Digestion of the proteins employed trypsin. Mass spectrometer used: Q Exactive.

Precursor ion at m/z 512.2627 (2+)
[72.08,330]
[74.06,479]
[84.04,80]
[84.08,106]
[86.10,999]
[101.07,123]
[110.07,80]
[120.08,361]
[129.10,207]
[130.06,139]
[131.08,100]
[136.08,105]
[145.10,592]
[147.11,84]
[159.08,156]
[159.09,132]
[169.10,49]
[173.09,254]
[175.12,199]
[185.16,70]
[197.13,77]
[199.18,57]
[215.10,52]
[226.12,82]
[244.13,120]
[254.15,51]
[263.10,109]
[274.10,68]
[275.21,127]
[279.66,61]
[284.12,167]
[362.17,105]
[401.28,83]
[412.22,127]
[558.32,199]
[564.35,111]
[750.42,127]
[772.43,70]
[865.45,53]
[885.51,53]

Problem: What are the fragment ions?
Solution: 74.06 a1 | 86.10 L/I immonium | 131.08 a2 | 136.08 Y immonium | 159.08 b2 | 159.09 W immonium | 175.12 y1 | 274.10 b3 | 401.28 y3 | 564.35 y4 | 750.42 y5 | 865.45 y6

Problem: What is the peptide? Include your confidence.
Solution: TGDWYLLR (99%)

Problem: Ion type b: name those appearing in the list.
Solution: b2 and b3.